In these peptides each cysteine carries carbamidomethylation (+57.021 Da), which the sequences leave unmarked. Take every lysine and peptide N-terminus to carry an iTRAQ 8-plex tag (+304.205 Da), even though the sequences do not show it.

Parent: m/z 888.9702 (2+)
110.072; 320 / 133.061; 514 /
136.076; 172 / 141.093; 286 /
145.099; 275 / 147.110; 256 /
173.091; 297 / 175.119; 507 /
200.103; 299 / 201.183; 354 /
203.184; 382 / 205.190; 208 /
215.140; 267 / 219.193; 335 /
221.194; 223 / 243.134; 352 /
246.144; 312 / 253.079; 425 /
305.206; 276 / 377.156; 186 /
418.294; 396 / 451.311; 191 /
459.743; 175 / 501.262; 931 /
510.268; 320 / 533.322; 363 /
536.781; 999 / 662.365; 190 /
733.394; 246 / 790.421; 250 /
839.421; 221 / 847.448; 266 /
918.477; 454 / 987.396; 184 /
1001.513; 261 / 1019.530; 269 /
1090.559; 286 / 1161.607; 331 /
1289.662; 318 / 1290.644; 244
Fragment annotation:
m/z 133.061: y1
m/z 246.144: y2
m/z 418.294: b1
m/z 533.322: b2
m/z 662.365: b3
m/z 733.394: b4
m/z 790.421: b5
m/z 847.448: b6
m/z 918.477: b7
m/z 1019.530: b8
m/z 1090.559: b9
m/z 1161.607: b10
m/z 1289.662: b11
m/z 1001.513: b8-H2O
Ranked matches:
* LDEAGGATAAQIEIN - 0.99
Bond coverage: 13 of 14; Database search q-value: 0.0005; Taxon: Penaeus vannamei; Order not shown by the fragments: I12-E13

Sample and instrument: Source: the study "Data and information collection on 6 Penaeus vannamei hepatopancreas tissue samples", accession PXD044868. Biological source: Penaeus vannamei. The sample: material: hepatopancreas; treatment: white spot syndrome virus infection; time: 12 h post infection. Enzyme used for proteolysis: trypsin. The spectra were recorded on Q Exactive HF.